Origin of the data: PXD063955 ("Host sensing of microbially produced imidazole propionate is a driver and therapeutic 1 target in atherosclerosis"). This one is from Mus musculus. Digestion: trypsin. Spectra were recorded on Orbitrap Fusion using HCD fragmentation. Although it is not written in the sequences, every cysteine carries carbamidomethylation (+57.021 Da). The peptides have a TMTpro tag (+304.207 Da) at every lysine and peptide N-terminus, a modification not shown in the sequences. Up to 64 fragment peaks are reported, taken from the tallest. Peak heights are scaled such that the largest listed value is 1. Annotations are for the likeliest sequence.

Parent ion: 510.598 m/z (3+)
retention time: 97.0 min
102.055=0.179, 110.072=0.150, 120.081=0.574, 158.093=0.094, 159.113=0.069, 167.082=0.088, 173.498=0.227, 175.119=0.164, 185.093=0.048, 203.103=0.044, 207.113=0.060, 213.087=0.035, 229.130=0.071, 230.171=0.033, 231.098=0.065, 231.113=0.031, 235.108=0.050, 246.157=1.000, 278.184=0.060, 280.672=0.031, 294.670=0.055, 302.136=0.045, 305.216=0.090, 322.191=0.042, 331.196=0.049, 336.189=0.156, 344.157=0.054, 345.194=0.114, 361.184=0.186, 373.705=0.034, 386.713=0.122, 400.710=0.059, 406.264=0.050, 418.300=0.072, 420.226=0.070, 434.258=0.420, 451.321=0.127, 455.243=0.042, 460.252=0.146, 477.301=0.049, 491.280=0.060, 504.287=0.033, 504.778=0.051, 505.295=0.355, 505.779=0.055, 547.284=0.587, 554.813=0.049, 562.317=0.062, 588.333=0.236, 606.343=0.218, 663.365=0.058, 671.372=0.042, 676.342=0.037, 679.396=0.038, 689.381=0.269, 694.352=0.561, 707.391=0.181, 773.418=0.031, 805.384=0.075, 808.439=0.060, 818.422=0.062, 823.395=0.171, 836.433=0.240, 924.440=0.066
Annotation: y1+ (175.119), y2+ (246.157), y3+ (361.184), y4+ (460.252), y5+ (547.284), y6+ (694.352), y7+ (823.395), y8+ (924.440), b1+ (434.258), b2+ (505.295), b3+ (606.343), b4+ (707.391), b5+ (836.433), y1-NH3+ (158.093), y2-NH3+ (229.130), y3-NH3+ (344.157), y6-H2O+ (676.342), y7-H2O+ (805.384), b3-H2O+ (588.333), b4-H2O+ (689.381), b5-H2O+ (818.422), a1+ (406.264), a2+ (477.301), a4+ (679.396), a5+ (808.439), TT-H2O internal (185.093), TT internal (203.103), FS-CO internal (207.113), TE-H2O internal (213.087), TE internal (231.098), FS internal (235.108), SVD internal (302.136), imm(E) (102.055), imm(F) (120.081), intact tag (305.216)
Matches: {"EATTEFSVDAR": "99%"}
Modifications: only the fixed ones
Chemical formula: C59[13C]7H105N15[15N]2O24
Calculated mass: 1528.7694 Da
Share of listed intensity explained: 76%
Cleavages seen: 10 of 10
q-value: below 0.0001
Measured neutral mass: 1528.772 Da